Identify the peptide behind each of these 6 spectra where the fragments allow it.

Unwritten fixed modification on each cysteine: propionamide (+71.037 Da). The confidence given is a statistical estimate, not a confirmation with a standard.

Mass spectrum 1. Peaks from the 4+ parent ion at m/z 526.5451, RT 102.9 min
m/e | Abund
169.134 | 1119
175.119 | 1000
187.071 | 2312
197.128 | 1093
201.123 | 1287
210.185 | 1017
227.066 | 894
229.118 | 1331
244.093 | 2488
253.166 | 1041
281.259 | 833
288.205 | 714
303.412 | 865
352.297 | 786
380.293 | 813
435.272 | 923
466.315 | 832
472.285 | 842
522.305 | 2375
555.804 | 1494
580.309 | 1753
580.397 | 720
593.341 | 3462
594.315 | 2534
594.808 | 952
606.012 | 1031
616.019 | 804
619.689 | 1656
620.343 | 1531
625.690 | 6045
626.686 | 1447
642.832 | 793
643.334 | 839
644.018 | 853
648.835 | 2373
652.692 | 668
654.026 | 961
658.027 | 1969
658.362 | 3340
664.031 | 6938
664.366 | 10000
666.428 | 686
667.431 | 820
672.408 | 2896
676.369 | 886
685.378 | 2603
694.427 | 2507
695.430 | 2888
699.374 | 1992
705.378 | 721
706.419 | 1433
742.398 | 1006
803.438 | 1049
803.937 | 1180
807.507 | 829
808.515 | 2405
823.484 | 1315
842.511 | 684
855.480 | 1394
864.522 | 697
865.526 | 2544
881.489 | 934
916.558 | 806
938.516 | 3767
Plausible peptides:
  IDLRPVLGEGVPILASFLR with a calcium ion in place of two protons (+37.947 Da) (unlocalised) [highly likely]
Peak labels: 175.119 (y1); 201.123 (a2); 229.118 (b2); 288.205 (y2); 435.272 (y3); 466.315 (internal LRPV); 522.305 (y4); 593.341 (y5); 594.315 (b11 2+); 625.690 (y17 3+); 642.832 (b12 2+); 643.334 (b12 2+ isotope); 648.835 (y12 2+); 664.031 (y18 3+); 664.366 (y18 3+ isotope); 666.428 (a6); 694.427 (b6); 699.374 (b13 2+); 705.378 (y13 2+); 706.419 (y6); 803.438 (y15 2+); 803.937 (y15 2+ isotope); 807.507 (b7); 864.522 (b8); 881.489 (y16 2+); 916.558 (y8)

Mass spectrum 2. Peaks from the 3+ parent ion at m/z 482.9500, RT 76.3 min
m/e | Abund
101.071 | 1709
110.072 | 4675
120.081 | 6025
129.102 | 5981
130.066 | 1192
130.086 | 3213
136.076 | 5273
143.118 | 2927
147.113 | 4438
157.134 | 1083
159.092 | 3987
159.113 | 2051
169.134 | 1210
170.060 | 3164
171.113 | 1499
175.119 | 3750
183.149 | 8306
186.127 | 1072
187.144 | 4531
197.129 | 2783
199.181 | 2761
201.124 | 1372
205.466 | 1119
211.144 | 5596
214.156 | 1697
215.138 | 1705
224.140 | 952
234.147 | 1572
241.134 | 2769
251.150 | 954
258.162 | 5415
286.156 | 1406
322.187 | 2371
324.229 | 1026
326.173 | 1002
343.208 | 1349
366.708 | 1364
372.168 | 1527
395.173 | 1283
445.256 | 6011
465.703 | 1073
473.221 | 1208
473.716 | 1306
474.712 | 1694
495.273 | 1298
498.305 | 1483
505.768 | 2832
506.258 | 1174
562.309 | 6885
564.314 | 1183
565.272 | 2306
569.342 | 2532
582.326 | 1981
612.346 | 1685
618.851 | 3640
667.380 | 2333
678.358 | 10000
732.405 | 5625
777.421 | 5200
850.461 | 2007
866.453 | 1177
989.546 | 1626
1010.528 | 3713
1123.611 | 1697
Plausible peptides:
  IPLLSD[Dehydrated]LTHQISK [about even]
  IPLLSDLT[Dehydrated]HQISK [less likely]
  IPLLS[Dehydrated]DLTHQISK [less likely]
Peak labels (first sequence): 101.071 (immonium Q); 110.072 (immonium H); 129.102 (y1-H2O); 130.086 (y1-NH3); 147.113 (y1); 183.149 (a2); 211.144 (b2); 234.147 (y2); 324.229 (b3); 445.256 (y12 3+); 505.768 (y9 2+); 562.309 (y10 2+); 612.346 (y5); 618.851 (y11 2+); 667.380 (y12 2+); 1010.528 (y9); 1123.611 (y10)

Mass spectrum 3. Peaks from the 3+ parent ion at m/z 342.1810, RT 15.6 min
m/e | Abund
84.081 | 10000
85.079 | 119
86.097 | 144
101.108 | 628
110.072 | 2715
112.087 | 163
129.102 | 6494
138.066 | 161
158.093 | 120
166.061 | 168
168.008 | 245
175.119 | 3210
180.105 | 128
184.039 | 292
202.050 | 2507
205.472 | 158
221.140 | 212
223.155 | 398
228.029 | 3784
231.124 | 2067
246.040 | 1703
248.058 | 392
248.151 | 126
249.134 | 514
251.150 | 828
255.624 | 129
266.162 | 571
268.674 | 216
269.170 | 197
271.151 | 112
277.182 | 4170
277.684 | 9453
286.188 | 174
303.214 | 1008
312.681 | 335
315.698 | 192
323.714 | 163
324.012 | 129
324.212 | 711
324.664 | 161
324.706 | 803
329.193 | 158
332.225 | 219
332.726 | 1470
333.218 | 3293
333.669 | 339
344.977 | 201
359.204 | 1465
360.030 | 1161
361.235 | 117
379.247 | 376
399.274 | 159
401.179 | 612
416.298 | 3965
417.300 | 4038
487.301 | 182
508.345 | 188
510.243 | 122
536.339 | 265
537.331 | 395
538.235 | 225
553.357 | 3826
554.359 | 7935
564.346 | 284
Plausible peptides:
  ERN[Deamidated]HKPSR [less likely]
Peak labels: 84.081 (immonium K-NH3); 101.108 (immonium K); 110.072 (immonium H); 112.087 (immonium R-NH3); 158.093 (y1-NH3); 175.119 (y1); 180.105 (y3 2+); 312.681 (y5 2+); 324.664 (b5-H2O 2+); 333.669 (b5 2+); 359.204 (y3); 401.179 (b3); 487.301 (y4); 510.243 (a4); 538.235 (b4)

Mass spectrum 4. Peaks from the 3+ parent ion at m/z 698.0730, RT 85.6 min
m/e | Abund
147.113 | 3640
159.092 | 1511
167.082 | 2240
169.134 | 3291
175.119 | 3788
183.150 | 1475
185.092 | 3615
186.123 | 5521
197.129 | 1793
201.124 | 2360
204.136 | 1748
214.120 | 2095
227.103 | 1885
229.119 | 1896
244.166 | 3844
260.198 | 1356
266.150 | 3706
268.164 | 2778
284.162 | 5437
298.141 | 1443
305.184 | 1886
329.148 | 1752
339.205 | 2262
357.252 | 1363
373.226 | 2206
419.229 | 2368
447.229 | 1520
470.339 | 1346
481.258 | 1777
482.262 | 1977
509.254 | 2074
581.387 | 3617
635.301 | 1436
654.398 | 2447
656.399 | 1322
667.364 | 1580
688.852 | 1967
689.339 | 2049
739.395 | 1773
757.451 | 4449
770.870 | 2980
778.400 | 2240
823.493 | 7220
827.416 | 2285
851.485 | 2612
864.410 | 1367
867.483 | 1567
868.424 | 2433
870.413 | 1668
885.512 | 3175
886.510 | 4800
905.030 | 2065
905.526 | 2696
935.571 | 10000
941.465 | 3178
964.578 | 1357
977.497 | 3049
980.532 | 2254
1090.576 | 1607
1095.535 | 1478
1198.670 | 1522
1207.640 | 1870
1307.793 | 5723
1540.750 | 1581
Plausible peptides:
  PSVYPVAAPFKPSAVPLPVR [highly likely]
Precursor mass error: +4.3 ppm
Share of listed intensity explained: 41%
Peak labels: 167.082 (b2-H2O); 175.119 (y1); 185.092 (b2); 186.123 (y3 2+); 266.150 (b3-H2O); 268.164 (internal PVA); 284.162 (b3); 339.205 (internal PVAA); 373.226 (internal PFK); 419.229 (a4); 447.229 (b4); 581.387 (y5); 654.398 (y12 2+); 823.493 (y16 2+); 905.030 (y17 2+); 905.526 (y17 2+ isotope); 935.571 (y9); 1307.793 (y12)

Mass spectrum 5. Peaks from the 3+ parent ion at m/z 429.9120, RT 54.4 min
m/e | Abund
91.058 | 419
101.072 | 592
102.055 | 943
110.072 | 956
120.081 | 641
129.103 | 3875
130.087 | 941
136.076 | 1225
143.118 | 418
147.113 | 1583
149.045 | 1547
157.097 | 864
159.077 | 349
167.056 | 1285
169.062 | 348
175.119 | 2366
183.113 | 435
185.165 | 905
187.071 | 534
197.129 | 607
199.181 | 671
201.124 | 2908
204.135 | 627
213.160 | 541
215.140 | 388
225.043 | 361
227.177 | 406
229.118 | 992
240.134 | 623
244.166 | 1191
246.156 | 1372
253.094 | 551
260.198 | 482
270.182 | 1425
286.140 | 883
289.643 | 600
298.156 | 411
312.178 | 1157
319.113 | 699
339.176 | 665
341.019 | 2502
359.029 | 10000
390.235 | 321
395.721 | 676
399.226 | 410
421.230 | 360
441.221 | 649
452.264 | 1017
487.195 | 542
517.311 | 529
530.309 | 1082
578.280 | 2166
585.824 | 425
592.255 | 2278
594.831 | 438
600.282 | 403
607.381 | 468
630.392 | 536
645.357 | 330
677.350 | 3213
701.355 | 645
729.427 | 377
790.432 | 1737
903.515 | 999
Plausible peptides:
  VEGVLIVHEHR [almost certain]
Precursor mass error: +3.6 ppm
Share of listed intensity explained: 37%
Peak labels: 102.055 (immonium E); 110.072 (immonium H); 175.119 (y1); 201.124 (a2); 229.118 (b2); 270.182 (internal GVL); 286.140 (b3); 289.643 (y4 2+); 312.178 (y2); 339.176 (y5 2+); 395.721 (y6 2+); 399.226 (internal EGVL); 441.221 (y3); 452.264 (y7 2+); 530.309 (y9 2+); 578.280 (y4); 585.824 (y10-H2O 2+); 594.831 (y10 2+); 677.350 (y5); 790.432 (y6); 903.515 (y7)

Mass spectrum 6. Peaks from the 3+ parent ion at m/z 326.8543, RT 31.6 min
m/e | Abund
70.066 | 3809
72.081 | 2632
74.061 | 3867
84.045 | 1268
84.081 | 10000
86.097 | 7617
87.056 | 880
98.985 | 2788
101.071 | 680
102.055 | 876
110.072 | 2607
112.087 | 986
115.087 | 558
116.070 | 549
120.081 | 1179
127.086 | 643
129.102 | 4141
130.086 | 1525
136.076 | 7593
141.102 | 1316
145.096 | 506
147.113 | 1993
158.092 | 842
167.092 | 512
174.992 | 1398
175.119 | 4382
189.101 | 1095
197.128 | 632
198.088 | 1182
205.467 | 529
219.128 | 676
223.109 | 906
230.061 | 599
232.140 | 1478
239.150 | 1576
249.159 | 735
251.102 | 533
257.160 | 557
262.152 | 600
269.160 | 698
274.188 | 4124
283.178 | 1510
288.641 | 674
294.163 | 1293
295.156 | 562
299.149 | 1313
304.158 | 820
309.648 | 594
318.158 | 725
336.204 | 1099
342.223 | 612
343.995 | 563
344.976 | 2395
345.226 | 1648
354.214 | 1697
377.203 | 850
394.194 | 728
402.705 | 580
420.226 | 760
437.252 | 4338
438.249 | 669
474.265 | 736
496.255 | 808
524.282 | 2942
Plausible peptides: no confident match

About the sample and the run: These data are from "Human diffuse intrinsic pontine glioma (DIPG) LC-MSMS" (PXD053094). Origin (species): Homo sapiens. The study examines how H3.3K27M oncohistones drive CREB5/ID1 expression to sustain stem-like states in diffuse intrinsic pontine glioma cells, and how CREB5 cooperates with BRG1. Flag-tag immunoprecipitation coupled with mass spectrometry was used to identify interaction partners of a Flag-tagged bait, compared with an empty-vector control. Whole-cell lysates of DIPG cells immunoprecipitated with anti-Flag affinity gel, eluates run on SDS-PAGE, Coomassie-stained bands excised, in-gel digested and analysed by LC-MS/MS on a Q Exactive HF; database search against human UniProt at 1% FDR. Conditions of this sample: material: anti-Flag immunoprecipitate from whole-cell lysate; extract: Flag affinity pull-down, SDS-PAGE gel bands. Proteins were subjected to digestion with trypsin. Spectra were acquired by HCD fragmentation; the instrument was Q Exactive HF.